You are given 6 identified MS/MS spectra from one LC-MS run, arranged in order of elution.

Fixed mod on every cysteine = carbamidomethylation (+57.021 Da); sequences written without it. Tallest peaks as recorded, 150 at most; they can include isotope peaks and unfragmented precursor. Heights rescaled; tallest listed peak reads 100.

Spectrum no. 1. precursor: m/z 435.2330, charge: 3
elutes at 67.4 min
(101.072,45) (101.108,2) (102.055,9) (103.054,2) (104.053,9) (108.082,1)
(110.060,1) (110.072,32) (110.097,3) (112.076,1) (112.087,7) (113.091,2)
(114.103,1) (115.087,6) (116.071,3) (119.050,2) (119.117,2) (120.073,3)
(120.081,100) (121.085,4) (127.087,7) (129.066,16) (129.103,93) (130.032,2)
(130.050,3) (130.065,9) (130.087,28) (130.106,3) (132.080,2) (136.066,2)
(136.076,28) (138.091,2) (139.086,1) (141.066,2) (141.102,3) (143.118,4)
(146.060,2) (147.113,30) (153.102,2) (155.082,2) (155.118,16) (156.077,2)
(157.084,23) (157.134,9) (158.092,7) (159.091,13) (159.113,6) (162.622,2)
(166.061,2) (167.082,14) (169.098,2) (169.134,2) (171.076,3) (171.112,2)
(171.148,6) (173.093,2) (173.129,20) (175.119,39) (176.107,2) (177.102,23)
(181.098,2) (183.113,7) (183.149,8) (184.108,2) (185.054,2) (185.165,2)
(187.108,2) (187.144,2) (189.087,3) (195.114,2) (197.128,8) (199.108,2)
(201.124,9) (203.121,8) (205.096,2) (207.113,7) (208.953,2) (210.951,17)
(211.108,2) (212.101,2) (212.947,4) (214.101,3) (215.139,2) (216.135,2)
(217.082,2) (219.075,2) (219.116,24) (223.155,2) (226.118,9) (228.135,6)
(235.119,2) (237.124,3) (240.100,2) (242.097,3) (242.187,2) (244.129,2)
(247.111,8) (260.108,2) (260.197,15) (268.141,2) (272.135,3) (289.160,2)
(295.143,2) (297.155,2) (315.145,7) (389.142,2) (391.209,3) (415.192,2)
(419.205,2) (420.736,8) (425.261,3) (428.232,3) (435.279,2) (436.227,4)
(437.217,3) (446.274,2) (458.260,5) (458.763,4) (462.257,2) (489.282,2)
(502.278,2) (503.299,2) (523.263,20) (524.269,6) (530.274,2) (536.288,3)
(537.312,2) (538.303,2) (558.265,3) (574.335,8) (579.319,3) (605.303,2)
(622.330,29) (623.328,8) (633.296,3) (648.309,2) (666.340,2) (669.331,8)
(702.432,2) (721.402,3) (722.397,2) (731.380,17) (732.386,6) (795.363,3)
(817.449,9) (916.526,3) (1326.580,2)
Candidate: GAQMVDKAGWIK - firm, 99%
Mods: none
Observed mass: 1302.677 Da
Labelled peaks: 129.103 (y1-H2O), 101.072 (a2), 147.113 (y1), 130.087 (y1-NH3), 129.066 (b2), 260.197 (y2), 159.091 (imm(W)), 104.053 (imm(M)), 574.335 (y5), 916.526 (y8), 503.299 (y4), 702.432 (y6), 242.187 (y2-H2O), 446.274 (y3), 240.100 (b3-NH3), 101.108 (imm(K))

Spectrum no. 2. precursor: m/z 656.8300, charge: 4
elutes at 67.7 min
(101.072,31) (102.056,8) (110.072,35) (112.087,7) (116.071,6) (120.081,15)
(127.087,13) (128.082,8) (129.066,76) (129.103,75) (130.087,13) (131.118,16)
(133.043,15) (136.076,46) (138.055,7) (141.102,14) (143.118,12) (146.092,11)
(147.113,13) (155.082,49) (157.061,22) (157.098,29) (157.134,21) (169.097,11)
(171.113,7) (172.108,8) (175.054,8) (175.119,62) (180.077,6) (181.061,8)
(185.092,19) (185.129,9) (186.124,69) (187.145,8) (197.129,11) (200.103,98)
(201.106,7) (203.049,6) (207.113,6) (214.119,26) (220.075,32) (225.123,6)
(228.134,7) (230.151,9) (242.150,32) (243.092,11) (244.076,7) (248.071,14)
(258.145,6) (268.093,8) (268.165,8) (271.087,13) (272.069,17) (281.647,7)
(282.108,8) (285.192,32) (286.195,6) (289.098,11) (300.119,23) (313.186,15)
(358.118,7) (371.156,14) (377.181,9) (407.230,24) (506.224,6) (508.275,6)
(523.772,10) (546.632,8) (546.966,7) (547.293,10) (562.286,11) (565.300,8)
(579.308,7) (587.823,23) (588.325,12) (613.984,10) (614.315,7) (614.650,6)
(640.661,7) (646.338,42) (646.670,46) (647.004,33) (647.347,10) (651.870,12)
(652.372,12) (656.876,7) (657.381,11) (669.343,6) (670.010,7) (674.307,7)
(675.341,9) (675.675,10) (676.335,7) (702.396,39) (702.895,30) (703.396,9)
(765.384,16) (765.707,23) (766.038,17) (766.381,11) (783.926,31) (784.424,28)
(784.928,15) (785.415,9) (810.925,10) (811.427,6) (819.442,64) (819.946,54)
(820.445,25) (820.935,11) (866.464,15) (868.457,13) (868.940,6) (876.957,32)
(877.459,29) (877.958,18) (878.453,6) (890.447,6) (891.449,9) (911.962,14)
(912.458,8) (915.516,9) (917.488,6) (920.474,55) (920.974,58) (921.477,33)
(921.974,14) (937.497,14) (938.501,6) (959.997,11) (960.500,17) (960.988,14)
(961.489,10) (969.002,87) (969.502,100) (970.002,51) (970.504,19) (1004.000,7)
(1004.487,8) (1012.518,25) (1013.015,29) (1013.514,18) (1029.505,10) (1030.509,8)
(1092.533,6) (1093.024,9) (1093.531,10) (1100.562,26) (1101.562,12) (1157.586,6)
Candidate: AGALQCSPSDAYTKKELIECARR - firm, 99%
Mods: only the fixed ones
Observed mass: 2623.291 Da
Labelled peaks: 969.502 (y16++ M+1), 200.103 (b3), 969.002 (y16++), 129.066 (b2), 819.442 (y13++), 175.119 (y1), 920.974 (y15++ M+1), 920.474 (y15++), 819.946 (y13++ M+1), 970.002 (y16++ M+2), 646.670 (y16+++ M+1), 136.076 (imm(Y)), 646.338 (y16+++), 702.396 (y11++), 921.477 (y15++ M+2), 647.004 (y16+++ M+2), 285.192 (a4), 220.075 (int. CS-CO), 242.150 (int. LQ), 876.957 (y14++), 783.926 (y12++), 101.072 (a2), 702.895 (y11++ M+1), 877.459 (y14++ M+1), 157.098 (int. SP-CO), 1013.015 (y17++ M+1), 784.424 (y12++ M+1), 1012.518 (y17++), 820.445 (y13++ M+2), 587.823 (y9++), 300.119 (int. PSD), 157.134 (int. AL-CO), 970.504 (y16++ M+3), 185.092 (int. SP), 1013.514 (y17++ M+2), 877.958 (y14++ M+2), 960.500 (y16-H2O++ M+1), 133.043 (imm(C(cam))), 784.928 (y12++ M+2), 313.186 (b4), 921.974 (y15++ M+3), 371.156 (int. PSDA), 911.962 (y15-NH3++), 248.071 (int. CS), 651.870 (y10++), 588.325 (y9++ M+1), 652.372 (y10++ M+1), 562.286 (y4), 959.997 (y16-H2O++), 289.098 (int. QC), 1029.505 (y8-NH3), 523.772 (y8++), 810.925 (y13-NH3++), 613.984 (y15+++), 675.675 (y17+++ M+1), 230.151 (int. TK), 703.396 (y11++ M+2), 185.129 (int. AL), 675.341 (y17+++), 912.458 (y15-NH3++ M+1), 546.632 (y13+++), 172.108 (a3), 1030.509 (y8-NH3 M+1), 102.056 (imm(E)), 282.108 (int. PSD-H2O), 579.308 (y9-NH3++), 674.307 (y5-NH3), 281.647 (y4++), 614.315 (y15+++ M+1), 201.106 (b3 M+1), 546.966 (y13+++ M+1), 1004.000 (y17-NH3++), 112.087 (imm(R-NH3)), 258.145 (int. KE), 1092.533 (y18++), 917.488 (y7), 878.453 (y14++ M+3), 286.195 (a4 M+1), 614.650 (y15+++ M+2), 811.427 (y13-NH3++ M+1)

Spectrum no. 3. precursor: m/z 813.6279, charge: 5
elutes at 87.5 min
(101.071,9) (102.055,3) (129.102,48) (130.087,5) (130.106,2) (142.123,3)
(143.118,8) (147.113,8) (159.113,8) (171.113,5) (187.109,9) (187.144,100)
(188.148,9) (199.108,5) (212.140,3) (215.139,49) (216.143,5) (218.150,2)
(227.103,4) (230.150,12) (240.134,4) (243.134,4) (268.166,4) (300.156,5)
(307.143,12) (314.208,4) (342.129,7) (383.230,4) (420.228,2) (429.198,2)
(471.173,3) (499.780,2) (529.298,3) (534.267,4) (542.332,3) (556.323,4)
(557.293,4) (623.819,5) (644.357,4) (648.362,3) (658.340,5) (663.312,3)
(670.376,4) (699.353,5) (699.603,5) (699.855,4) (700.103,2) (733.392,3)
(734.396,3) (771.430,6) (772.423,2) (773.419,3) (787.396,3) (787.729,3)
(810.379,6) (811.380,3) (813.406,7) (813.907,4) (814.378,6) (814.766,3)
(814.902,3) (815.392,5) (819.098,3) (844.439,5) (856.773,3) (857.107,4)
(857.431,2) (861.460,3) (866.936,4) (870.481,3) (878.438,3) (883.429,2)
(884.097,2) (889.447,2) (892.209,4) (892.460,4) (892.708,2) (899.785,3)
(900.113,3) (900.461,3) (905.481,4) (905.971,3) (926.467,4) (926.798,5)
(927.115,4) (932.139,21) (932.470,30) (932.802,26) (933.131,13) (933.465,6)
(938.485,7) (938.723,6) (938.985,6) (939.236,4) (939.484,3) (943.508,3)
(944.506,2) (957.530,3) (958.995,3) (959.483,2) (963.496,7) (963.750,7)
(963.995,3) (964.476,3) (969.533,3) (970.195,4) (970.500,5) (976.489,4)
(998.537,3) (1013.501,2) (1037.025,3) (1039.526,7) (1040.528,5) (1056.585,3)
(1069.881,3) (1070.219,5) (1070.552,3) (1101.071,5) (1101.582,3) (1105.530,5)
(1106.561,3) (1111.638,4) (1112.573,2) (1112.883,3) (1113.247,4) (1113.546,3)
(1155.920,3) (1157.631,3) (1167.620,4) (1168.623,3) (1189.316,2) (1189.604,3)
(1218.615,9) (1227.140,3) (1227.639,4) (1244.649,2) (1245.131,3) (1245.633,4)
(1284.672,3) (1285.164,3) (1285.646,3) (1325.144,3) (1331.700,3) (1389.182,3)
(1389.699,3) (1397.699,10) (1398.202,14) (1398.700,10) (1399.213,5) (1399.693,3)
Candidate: TLVSVTKEGLELPEDEEEKKKQEEKKTKFENLCK - firm, 99%
Mods: only the fixed ones
Observed mass: 4063.103 Da
Labelled peaks: 187.144 (a2), 215.139 (b2), 129.102 (y1-H2O), 932.470 (y22+++ M+1), 932.802 (y22+++ M+2), 932.139 (y22+++), 1398.202 (y22++ M+1), 933.131 (y22+++ M+3), 230.150 (int. TK), 307.143 (y2), 1398.700 (y22++ M+2), 1397.699 (y22++), 188.148 (a2 M+1), 1218.615 (y19-NH3++), 101.071 (imm(Q)), 187.109 (int. VS), 143.118 (int. GL-CO), 159.113 (int. VS-CO), 147.113 (y1), 1039.526 (y8), 938.485 (y7), 342.129 (int. PED), 810.379 (y6), 300.156 (int. EGL), 1399.213 (y22++ M+3), 1040.528 (y8 M+1), 171.113 (int. GL), 216.143 (b2 M+1), 130.087 (y1-NH3), 199.108 (int. PE-CO), 1227.639 (y19++ M+1), 243.134 (int. LE), 314.208 (b3), 926.467 (b17-H2O++), 227.103 (int. PE), 905.481 (y14++), 534.267 (y4), 857.107 (y20+++ M+1), 1167.620 (y9), 383.230 (b4-H2O), 102.055 (imm(E)), 212.140 (int. TK-H2O), 856.773 (y20+++), 1157.631 (b11), 969.533 (y15++), 900.113 (y21+++ M+1), 899.785 (y21+++), 648.362 (y10++), 1389.182 (y22-NH3++), 1227.140 (y19++), 811.380 (y6 M+1), 471.173 (int. PEDE), 663.312 (y5), 1168.623 (y9 M+1), 1112.573 (y27+++), 429.198 (int. EGLE), 420.228 (y3), 130.106 (y1-H2O M+1)

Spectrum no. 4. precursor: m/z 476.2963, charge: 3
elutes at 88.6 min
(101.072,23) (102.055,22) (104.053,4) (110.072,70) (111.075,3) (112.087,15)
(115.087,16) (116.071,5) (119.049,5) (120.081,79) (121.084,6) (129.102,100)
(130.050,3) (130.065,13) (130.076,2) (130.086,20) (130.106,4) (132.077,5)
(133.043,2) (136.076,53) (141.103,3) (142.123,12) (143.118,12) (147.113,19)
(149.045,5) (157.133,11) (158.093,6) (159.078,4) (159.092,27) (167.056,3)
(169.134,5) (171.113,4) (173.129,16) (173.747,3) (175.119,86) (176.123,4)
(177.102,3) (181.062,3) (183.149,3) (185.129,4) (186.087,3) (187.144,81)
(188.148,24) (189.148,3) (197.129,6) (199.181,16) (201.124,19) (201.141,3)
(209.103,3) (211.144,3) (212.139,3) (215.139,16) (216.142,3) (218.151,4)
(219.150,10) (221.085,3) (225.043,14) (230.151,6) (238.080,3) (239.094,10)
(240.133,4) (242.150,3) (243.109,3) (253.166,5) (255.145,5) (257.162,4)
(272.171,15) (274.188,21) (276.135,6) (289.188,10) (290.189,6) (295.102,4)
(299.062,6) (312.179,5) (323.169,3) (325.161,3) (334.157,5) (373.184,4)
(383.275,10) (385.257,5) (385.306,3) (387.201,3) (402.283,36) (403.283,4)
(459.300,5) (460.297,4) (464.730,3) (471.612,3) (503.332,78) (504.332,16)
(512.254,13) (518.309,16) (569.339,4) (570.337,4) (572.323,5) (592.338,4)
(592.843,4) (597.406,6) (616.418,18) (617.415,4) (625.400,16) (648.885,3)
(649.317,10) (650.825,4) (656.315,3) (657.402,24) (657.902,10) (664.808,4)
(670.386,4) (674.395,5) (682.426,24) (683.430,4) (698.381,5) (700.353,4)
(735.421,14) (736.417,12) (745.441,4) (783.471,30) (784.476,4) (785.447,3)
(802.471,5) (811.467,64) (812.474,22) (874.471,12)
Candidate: LLRLEGELTKVR - firm, 99%
Mods: none
Observed mass: 1425.867 Da
Labelled peaks: 175.119 (y1), 503.332 (y4), 811.467 (b7), 402.283 (y3), 783.471 (a7), 682.426 (b6), 657.402 (y11++), 102.055 (imm(E)), 812.474 (b7 M+1), 274.188 (y2), 616.418 (y5), 625.400 (b5), 504.332 (y4 M+1), 199.181 (a2), 112.087 (imm(R-NH3)), 657.902 (y11++ M+1), 383.275 (b3), 158.093 (y1-NH3), 597.406 (a5), 802.471 (y7), 385.257 (y3-NH3), 257.162 (y2-NH3), 784.476 (a7 M+1), 592.843 (y10-NH3++ M+1), 683.430 (b6 M+1), 592.338 (y10-NH3++), 403.283 (y3 M+1), 176.123 (y1 M+1), 785.447 (y7-NH3), 648.885 (y11-NH3++)

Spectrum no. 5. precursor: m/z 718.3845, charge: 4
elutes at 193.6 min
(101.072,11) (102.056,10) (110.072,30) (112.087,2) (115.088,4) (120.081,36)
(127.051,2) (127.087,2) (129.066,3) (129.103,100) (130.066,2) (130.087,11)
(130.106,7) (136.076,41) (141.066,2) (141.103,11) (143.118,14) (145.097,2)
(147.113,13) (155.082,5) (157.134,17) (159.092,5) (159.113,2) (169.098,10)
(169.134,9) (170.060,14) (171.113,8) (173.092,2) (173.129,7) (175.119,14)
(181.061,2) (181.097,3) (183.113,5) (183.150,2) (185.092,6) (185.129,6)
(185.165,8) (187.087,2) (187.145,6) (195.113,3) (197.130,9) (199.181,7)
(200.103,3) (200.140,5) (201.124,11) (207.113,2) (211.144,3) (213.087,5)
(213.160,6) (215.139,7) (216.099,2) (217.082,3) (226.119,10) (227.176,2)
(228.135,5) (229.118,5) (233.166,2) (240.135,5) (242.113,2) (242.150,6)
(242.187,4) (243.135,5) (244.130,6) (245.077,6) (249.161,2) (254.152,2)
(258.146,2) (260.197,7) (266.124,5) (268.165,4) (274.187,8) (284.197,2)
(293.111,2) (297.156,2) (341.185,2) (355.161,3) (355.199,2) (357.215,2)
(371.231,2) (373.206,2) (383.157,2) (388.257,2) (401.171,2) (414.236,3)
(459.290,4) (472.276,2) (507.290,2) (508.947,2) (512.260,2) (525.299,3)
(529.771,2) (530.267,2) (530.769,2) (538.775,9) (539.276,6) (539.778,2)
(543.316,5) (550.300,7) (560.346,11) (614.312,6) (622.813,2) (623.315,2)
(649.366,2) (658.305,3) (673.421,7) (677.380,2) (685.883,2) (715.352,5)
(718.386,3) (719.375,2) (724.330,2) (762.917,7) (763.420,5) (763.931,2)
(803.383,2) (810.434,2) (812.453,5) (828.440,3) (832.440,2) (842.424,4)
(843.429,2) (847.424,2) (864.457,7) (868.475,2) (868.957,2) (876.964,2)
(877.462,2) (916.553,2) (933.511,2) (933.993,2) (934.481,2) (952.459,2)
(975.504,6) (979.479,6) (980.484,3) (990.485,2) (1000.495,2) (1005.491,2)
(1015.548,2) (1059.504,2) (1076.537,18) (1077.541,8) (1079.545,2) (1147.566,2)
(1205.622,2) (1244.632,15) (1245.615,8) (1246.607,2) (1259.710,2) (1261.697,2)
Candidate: ALKN[Deamidated]GLDEYLEVHQTELDKLTAQLK - firm, 99%
Mods: deamidation on N4
Observed mass: 2869.509 Da
Labelled peaks: 129.103 (y1-H2O), 136.076 (imm(Y)), 110.072 (imm(H)), 157.134 (a2), 147.113 (y1), 101.072 (imm(Q)), 560.346 (y5), 130.087 (y1-NH3), 102.056 (imm(E)), 673.421 (y6), 130.106 (y1-H2O M+1), 260.197 (y2), 762.917 (y13++), 185.129 (b2), 763.420 (y13++ M+1), 812.453 (y14++), 243.135 (b5++), 543.316 (y5-NH3), 842.424 (b8), 242.187 (y2-H2O), 459.290 (y4), 414.236 (int. LKN[Deamidated]G), 718.386 (precursor++++), 828.440 (b22+++), 877.462 (y15++ M+1), 1005.491 (b9), 868.475 (y15-NH3++), 843.429 (b8 M+1), 357.215 (int. LKN[Deamidated]), 1259.710 (y11), 933.511 (y16++), 371.231 (y3-NH3), 1147.566 (b20-NH3++), 508.947 (y13+++), 876.964 (y15++), 685.883 (y12-NH3++), 916.553 (y8), 388.257 (y3)

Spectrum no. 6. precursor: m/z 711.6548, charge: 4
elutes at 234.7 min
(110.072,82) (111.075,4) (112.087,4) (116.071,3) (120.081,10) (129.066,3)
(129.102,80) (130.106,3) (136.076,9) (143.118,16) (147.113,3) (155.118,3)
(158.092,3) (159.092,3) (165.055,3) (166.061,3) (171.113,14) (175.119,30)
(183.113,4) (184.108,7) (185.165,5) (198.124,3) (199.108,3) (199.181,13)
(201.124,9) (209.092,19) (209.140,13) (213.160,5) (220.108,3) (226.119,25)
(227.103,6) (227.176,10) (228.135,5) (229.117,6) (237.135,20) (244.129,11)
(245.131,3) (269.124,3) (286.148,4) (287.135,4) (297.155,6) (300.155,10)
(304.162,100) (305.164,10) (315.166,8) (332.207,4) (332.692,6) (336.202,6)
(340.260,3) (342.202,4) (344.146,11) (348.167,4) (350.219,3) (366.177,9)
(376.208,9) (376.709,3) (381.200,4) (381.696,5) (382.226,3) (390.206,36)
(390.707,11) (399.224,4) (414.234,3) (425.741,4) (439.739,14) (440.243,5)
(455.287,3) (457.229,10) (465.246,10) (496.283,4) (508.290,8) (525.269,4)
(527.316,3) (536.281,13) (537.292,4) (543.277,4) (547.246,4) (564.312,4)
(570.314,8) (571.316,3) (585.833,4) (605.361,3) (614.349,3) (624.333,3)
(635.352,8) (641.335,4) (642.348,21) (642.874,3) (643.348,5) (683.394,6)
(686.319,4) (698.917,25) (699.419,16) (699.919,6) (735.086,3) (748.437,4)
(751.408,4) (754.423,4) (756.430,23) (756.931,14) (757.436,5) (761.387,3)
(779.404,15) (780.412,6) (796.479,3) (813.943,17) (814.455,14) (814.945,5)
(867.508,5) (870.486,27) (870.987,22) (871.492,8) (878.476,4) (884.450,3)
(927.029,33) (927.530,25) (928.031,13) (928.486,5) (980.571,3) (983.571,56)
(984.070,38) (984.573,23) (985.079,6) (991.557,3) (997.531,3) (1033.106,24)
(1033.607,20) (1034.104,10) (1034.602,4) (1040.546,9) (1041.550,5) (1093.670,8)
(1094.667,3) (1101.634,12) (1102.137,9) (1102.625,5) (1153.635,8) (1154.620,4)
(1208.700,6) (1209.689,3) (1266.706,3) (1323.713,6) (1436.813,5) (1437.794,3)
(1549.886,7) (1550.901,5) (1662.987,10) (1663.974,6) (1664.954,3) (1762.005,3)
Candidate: DKAVEVHVLLLDDLLLLLQRQDER - firm, 99%
Mods: none
Observed mass: 2842.590 Da
Labelled peaks: 304.162 (y2), 110.072 (imm(H)), 983.571 (y16++), 984.070 (y16++ M+1), 390.206 (b7++), 927.029 (y15++), 175.119 (y1), 870.486 (y14++), 927.530 (y15++ M+1), 226.119 (b2-H2O), 698.917 (y11++), 1033.106 (y17++), 984.573 (y16++ M+2), 756.430 (y12++), 870.987 (y14++ M+1), 642.348 (b6), 1033.607 (y17++ M+1), 237.135 (int. VH), 813.943 (y13++), 143.118 (int. AV-CO), 699.419 (y11++ M+1), 779.404 (b7), 439.739 (b8++), 171.113 (int. AV), 756.931 (y12++ M+1), 199.181 (int. LL-CO), 928.031 (y15++ M+2), 209.140 (int. VH-CO), 1101.634 (y18++), 390.707 (b7++ M+1), 244.129 (b2), 344.146 (int. LDD), 305.164 (y2 M+1), 1034.104 (y17++ M+2), 227.176 (int. LL), 300.155 (int. AVE), 465.246 (int. VEVH), 457.229 (int. LLDD), 366.177 (int. EVH), 1040.546 (y8-NH3), 201.124 (int. VE-CO), 1102.137 (y18++ M+1), 1153.635 (y9-NH3), 871.492 (y14++ M+2), 315.166 (b3), 229.117 (int. VE), 699.919 (y11++ M+2), 336.202 (int. VHV), 985.079 (y16++ M+3), 297.155 (b3-H2O), 227.103 (b2-NH3), 780.412 (b7 M+1), 213.160 (int. VL), 757.436 (y12++ M+2), 643.348 (b6 M+1), 440.243 (b8++ M+1), 381.696 (b7-NH3++), 185.165 (int. VL-CO), 1041.550 (y8-NH3 M+1), 496.283 (b9++), 751.408 (a7), 286.148 (y2-H2O), 585.833 (y9++), 878.476 (b8), 342.202 (int. LLD), 287.135 (y2-NH3), 1034.602 (y17++ M+3), 112.087 (imm(R-NH3)), 543.277 (b5), 399.224 (int. AVEV), 547.246 (y4), 111.075 (imm(H) M+1), 348.167 (int. EVH-H2O), 686.319 (y5-NH3), 381.200 (b7-H2O++), 525.269 (b5-H2O), 614.349 (a6), 350.219 (int. HVL), 1266.706 (y10-NH3), 624.333 (b6-H2O), 245.131 (b2 M+1), 199.108 (b4-NH3++), 414.234 (b4), 455.287 (int. LLLD), 158.092 (y1-NH3), 340.260 (int. LLL), 761.387 (b7-H2O), 991.557 (b9)

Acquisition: Sample species: Homo sapiens. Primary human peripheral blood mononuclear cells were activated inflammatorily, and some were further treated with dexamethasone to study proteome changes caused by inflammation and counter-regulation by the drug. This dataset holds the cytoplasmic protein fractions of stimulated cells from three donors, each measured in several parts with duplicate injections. Sample details: material: peripheral blood mononuclear cells; treatment: inflammatory stimulation; extract: cytoplasmic protein fraction; method: Q Exactive, shotgun LC-MS/MS. Proteins were cut into peptides with trypsin. MS2 fragmentation method: HCD.